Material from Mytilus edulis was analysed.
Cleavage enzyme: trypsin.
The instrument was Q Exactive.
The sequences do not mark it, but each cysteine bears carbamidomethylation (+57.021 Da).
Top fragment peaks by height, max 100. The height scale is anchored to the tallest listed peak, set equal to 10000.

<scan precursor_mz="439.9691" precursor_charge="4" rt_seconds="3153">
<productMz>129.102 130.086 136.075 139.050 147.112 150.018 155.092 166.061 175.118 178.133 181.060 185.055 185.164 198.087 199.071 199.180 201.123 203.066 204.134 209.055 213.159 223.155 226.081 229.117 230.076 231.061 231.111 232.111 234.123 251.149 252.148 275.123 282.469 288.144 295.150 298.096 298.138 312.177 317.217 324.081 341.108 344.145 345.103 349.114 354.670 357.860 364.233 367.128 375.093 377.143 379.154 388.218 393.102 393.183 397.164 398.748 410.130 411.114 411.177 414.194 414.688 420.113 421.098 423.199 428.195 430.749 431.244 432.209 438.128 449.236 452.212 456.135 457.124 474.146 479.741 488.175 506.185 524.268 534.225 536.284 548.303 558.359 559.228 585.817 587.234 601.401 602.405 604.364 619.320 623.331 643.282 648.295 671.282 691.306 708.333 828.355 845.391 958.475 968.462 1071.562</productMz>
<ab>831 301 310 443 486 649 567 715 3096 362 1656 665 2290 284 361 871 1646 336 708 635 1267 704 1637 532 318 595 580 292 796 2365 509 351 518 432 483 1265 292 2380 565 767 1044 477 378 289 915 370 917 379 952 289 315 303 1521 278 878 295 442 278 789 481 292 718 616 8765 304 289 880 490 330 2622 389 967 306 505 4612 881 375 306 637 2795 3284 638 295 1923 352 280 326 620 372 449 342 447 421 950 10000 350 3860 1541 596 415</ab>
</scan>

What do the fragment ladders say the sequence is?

Since the precursor at m/z 439.9691 has charge 4+, its neutral mass is 1755.847 Da.

y ladder as read from the C-terminus, with water plus a proton (19.018) as the base:
y1 175.118: +156.100 = R
y2 312.177: +137.059 = H
y3 449.236: +137.059 = H
y4 548.303: +99.067 = V
y5 708.333: +160.030 = C(+57.02)
y6 845.391: +137.058 = H
y7 958.475: +113.084 = L/I
y8 1071.562: +113.087 = L/I
The last y ion falls 685.29 short of MH+, which corresponds to a gap that this step does not resolve

Stepping through the b ions from the N-terminus, beginning from a proton (1.007):
b ion 474.146: +473.139 = a gap that this step does not resolve
b ion 587.234: +113.088 = L/I

Joining the ladders at b 587.234 and y 1071.562: 99.07 = V

Result: {473.139}LVLLHCVHHR, incomplete where a mass is shown. Leu and Ile weigh the same, so both are written L.

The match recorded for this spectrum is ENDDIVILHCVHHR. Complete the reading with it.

The gap of 473.139 is ENDD, calculated 473.139.
Whole peptide: calculated 1755.847 Da, measured 1755.847.

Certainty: very strong, 99%
Ion assignments: 708.333 is y_5; 423.199 is y_6^2; 479.741 is y_7^2; 845.391 is y_6; 548.303 is y_4; 175.118 is y_1; 536.284 is y_8^2; 449.236 is y_3; 312.177 is y_2; 251.149 is int(LH); 185.164 is int(IV-CO); 585.817 is y_9^2; 201.123 is int(DI-CO); 226.081 is b_2-H2O; 958.475 is y_7; 213.159 is int(IV); 298.096 is int(HC); 341.108 is b_3-H2O; 456.135 is b_4-H2O; 691.306 is y_5-NH3; 364.233 is int(ILH); 354.670 is y_5^2; 397.164 is int(HCV); 411.177 is int(LHC); 223.155 is int(LH-CO); 534.225 is int(HCVH); 231.061 is int(DD); 229.117 is int(DI); 282.469 is y_6^3; 474.146 is b_4; 432.209 is y_3-NH3; 295.150 is y_2-NH3; 344.145 is int(DDI); 1071.562 is y_8; 345.103 is int(NDD); 357.860 is y_8^3; 587.234 is b_5; 275.123 is int(HH); 203.066 is int(DD-CO); 230.076 is int(ND); 414.688 is y_6-NH3^2